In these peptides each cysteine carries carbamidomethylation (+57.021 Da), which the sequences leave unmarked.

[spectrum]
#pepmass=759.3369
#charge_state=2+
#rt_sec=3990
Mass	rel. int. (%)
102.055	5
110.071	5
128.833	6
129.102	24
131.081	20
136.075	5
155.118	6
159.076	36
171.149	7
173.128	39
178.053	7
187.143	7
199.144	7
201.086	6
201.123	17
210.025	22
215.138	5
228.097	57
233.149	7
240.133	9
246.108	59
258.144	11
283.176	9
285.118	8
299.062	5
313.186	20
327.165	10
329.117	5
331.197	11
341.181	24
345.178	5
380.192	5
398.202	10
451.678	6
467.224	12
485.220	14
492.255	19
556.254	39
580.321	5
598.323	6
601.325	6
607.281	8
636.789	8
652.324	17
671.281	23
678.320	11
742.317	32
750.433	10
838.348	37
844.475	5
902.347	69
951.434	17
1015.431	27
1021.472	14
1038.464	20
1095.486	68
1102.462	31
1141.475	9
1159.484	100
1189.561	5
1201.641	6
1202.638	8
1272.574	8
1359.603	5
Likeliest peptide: SASIGSLCADARM[Oxidation]Y
How sure: 0.99
Other contenders: none
Modifications: oxidation on M13
Formula: C61H100N18O23S2
Mass error: -3.8 ppm
Source protein: Myelin proteolipid protein (PLP1, P60201)
Peptide ends: one end was not made by the enzyme
Explained peaks: {"1159.484": "y10", "902.347": "y7", "1095.486": "y10-CH4SO", "246.108": "b3", "228.097": "b3-H2O", "173.128": "internal SI-CO", "556.254": "y4", "838.348": "y7-CH4SO", "159.076": "b2", "742.317": "y6", "1102.462": "y9", "1015.431": "y8", "341.181": "b4-H2O", "671.281": "y5", "1038.464": "y9-CH4SO", "131.081": "a2", "492.255": "y4-CH4SO", "201.123": "internal SI", "951.434": "y8-CH4SO", "485.220": "y3", "678.320": "y6-CH4SO", "258.144": "internal SIG", "398.202": "b5-H2O", "1141.475": "y10-H2O", "240.133": "internal SIG-H2O", "636.789": "y11(2+)", "607.281": "y5-CH4SO", "1272.574": "y11", "598.323": "b7-H2O", "451.678": "y7(2+)", "345.178": "internal SIGS", "1359.603": "y12", "329.117": "y2", "1189.561": "b12", "136.075": "immonium Y"}

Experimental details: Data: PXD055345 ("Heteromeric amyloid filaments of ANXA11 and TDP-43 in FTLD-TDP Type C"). The specimen is from Homo sapiens. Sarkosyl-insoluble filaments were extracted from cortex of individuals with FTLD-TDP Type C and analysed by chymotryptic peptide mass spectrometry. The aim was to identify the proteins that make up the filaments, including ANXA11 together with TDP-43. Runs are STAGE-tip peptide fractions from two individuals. Conditions of this sample: material: prefrontal cortex, sarkosyl-insoluble filament extract; clinical group: FTLD-TDP type C; extract: sarkosyl-insoluble, chymotrypsin digest; fraction: 4. Enzyme used for proteolysis: chymotrypsin. The mass spectrometer used was Q Exactive Plus, with HCD as the fragmentation method.